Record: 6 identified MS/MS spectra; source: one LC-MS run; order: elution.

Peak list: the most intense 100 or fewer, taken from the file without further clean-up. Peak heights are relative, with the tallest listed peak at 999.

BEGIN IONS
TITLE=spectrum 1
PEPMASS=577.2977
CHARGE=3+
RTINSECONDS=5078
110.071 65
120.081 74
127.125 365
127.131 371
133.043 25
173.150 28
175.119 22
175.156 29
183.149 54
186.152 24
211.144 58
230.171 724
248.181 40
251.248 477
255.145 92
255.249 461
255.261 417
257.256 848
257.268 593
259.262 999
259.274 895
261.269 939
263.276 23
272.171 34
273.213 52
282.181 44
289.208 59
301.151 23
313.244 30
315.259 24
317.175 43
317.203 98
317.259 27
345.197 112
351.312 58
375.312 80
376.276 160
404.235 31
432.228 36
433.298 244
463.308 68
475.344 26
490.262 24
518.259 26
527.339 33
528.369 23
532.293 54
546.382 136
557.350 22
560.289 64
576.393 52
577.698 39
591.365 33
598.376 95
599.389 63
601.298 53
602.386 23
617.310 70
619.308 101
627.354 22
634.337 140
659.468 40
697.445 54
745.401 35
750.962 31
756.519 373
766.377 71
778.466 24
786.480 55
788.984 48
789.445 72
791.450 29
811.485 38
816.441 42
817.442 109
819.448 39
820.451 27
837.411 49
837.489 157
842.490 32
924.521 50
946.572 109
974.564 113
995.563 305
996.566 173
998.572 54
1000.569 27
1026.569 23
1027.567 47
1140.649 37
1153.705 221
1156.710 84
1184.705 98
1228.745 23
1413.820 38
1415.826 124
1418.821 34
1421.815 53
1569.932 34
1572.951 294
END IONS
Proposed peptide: [TMT6plex]-GC[Carbamidomethyl]ATFAAAC[Carbamidomethyl]QSK[TMT6plex]
Assignment confidence: high
Precursor error: +1.1 ppm | Matched intensity: 16%
Explained peaks:
120.08	F immonium
127.13	reporter
127.13	reporter
133.04	C(cam) immonium
230.17	intact tag
376.28	y1
463.31	y2
490.26	a3
518.26	b3
591.37	y3
601.30	b4-18
619.31	b4
766.38	b5
837.41	b6
Probably co-isolated: [TMT6plex]-DSQGK[TMT6plex]PLIGK[TMT6plex]/3 at m/z 577.37, with b2 432.23, y2 433.30, y3 546.38, b3 560.29, b4 617.31, y4 659.47, y5 756.52, b5 974.56, b7 1184.71

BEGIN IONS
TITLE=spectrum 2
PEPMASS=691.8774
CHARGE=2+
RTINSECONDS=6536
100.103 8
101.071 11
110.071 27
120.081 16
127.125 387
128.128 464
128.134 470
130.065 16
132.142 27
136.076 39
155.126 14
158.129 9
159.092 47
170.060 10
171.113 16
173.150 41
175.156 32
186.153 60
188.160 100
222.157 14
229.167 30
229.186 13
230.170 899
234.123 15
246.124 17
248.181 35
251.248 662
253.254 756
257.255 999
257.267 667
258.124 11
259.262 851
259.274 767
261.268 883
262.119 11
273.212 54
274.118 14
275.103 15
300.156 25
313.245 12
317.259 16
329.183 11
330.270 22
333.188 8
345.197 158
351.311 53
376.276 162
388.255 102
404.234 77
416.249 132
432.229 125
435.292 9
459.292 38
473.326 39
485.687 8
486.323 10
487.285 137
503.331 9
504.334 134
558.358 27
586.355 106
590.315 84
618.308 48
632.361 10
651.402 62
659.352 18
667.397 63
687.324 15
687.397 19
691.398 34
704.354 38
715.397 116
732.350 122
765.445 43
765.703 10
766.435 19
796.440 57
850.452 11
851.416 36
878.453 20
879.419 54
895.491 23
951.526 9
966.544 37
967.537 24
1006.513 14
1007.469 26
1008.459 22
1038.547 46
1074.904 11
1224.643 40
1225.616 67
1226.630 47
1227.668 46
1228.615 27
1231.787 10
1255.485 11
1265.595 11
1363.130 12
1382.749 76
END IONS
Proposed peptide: [TMT6plex]-DSWNFQK[TMT6plex]
Assignment confidence: high
Precursor error: +0.5 ppm | Matched intensity: 31%
Explained peaks:
101.07	Q immonium
120.08	F immonium
127.13	reporter
128.13	reporter
128.13	reporter
159.09	W immonium
230.17	intact tag
345.20	b1
376.28	y1
404.23	a2
432.23	b2
486.32	y2-18
504.33	y2
590.32	a3
618.31	b3
651.40	y3
704.35	a4
732.35	b4
765.45	y4
879.42	b5
951.53	y5
1007.47	b6
1038.55	y6
1382.75	p
Probably co-isolated: [TMT6plex]-WAVEYQK[TMT6plex]/2 at m/z 691.40, with b2 487.29, b3 586.36, y3 667.40, b4 715.40, y4 796.44, y6 966.54, b6 1006.51

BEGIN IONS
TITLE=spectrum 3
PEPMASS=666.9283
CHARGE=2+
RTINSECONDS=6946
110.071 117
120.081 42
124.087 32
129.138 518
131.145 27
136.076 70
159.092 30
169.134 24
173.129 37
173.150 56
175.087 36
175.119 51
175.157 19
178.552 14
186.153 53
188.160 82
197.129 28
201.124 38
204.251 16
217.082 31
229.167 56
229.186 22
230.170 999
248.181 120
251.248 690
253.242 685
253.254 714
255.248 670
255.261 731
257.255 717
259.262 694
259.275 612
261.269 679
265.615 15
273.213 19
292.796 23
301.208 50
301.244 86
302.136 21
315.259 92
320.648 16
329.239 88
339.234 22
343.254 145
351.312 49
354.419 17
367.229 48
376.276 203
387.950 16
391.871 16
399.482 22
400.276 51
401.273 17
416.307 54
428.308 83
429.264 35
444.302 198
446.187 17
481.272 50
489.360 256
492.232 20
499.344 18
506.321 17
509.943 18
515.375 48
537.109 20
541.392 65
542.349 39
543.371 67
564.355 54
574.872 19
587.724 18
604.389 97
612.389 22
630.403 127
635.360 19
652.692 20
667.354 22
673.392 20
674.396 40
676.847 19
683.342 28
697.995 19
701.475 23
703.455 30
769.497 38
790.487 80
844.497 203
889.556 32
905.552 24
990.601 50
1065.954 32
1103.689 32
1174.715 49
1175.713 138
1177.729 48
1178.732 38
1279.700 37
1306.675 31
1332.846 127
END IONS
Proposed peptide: [TMT6plex]-LTVSVDIK[TMT6plex]
Assignment confidence: high
Precursor error: -0.7 ppm | Matched intensity: 28%
Explained peaks:
129.14	reporter
131.15	reporter
230.17	intact tag
315.26	a1
343.25	b1
376.28	y1
416.31	a2
444.30	b2
489.36	y2
515.38	a3
543.37	b3
604.39	y3
612.39	b4-18
630.40	b4
703.46	y4
790.49	y5
844.50	b6
889.56	y6
990.60	y7
1332.85	p

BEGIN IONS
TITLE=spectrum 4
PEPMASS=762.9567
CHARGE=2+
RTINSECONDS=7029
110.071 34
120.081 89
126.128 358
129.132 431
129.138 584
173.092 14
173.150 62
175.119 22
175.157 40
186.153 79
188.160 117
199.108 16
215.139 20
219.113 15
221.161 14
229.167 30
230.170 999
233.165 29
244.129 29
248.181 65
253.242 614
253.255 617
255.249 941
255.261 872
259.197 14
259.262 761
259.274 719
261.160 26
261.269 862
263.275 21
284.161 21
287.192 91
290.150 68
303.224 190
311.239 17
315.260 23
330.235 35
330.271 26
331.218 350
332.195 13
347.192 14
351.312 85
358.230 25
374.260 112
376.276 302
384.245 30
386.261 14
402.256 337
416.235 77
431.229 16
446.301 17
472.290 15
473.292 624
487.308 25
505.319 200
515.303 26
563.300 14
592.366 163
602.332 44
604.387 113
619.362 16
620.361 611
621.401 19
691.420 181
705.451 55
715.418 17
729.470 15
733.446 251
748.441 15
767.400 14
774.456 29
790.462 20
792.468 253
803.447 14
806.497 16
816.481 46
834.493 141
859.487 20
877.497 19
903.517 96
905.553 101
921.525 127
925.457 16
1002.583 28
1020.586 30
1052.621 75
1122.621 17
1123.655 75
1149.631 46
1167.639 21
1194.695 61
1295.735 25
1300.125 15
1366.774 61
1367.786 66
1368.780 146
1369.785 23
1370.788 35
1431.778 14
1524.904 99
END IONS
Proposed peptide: [TMT6plex]-TAAFITSVEK[TMT6plex]
Assignment confidence: very high
Precursor error: +1.5 ppm | Matched intensity: 50%
Explained peaks:
120.08	F immonium
126.13	reporter
129.13	reporter
129.14	reporter
230.17	intact tag
290.15	internal AAF
303.22	a1
331.22	b1
332.20	internal AFI
374.26	a2
376.28	y1
384.25	b2-18
402.26	b2
473.29	b3
487.31	y2-18
505.32	y2
592.37	a4
604.39	y3
620.36	b4
691.42	y4
705.45	a5
733.45	b5
774.46	y5-18
792.47	y5
806.50	a6
816.48	b6-18
834.49	b6
903.52	b7-18
905.55	y6
921.53	b7
1002.58	b8-18
1020.59	b8
1052.62	y7
1123.66	y8
1149.63	b9
1194.70	y9
1524.90	p

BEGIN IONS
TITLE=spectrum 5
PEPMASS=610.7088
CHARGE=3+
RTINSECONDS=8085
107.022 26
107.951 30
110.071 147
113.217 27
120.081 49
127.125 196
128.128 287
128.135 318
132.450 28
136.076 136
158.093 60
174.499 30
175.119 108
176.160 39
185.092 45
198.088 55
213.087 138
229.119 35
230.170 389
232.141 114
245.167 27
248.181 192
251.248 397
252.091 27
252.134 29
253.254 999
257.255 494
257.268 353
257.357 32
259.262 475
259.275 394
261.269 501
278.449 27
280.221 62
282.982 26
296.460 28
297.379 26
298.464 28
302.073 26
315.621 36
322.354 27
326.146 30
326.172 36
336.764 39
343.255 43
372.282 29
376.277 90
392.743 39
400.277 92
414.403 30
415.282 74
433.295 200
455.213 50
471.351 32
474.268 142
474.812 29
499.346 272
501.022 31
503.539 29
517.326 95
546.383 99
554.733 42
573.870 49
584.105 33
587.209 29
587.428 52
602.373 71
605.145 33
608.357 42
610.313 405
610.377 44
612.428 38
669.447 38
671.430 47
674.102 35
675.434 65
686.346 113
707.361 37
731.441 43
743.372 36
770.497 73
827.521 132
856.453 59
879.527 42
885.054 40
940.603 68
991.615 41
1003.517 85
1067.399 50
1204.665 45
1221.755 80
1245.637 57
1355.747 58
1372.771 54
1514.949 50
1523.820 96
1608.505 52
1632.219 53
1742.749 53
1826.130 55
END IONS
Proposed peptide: [TMT6plex]-GIVIGTGLNTEIGK[TMT6plex]
Assignment confidence: high
Precursor error: +1.0 ppm | Matched intensity: 23%
Explained peaks:
127.13	reporter
128.13	reporter
128.14	reporter
230.17	intact tag
372.28	a2
376.28	y1
400.28	b2
433.30	y2
471.35	a3
499.35	b3
546.38	y3
612.43	b4
669.45	b5
675.43	y4
770.50	b6
827.52	b7
940.60	b8
Probably co-isolated: [TMT6plex]-K[TMT6plex]IEFGLPDLEGR/3 at m/z 611.36, with y1 175.12, y2 232.14, y4 474.27, y6 686.35, y8 856.45, y9 1003.52

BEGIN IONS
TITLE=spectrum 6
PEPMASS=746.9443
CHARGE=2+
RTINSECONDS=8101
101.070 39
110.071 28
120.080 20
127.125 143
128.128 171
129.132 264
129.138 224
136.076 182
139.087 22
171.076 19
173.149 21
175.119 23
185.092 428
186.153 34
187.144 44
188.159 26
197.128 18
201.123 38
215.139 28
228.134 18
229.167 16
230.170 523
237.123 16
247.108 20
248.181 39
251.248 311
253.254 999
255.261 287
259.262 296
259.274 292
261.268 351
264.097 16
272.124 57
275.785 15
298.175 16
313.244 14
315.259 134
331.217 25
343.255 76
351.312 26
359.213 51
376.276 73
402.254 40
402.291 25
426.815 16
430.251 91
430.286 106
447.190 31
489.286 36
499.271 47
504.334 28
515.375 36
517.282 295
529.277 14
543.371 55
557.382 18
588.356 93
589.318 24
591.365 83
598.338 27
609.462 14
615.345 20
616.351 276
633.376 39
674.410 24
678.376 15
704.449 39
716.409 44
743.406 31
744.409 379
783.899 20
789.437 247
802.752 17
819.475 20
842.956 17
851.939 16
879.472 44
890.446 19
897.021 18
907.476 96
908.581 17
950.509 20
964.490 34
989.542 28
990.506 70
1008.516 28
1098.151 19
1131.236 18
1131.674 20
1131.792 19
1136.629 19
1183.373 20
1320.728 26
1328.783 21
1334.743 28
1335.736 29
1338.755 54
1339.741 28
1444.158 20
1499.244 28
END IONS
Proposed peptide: [TMT6plex]-ISLMDISQK[TMT6plex]
Assignment confidence: high
Precursor error: +0.3 ppm | Matched intensity: 28%
Explained peaks:
101.07	Q immonium
127.13	reporter
128.13	reporter
129.13	reporter
129.14	reporter
230.17	intact tag
315.26	a1
343.26	b1
376.28	y1
402.29	a2
430.29	b2
504.33	y2
515.38	a3
543.37	b3
591.37	y3
674.41	b4
704.45	y4
789.44	b5
819.48	y5
950.51	y6
989.54	b7

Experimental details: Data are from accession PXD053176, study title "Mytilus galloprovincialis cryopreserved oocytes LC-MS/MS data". The sample was sourced from Mytilus galloprovincialis. Cleaved with trypsin. Mass spectrometer used: LTQ Orbitrap Elite.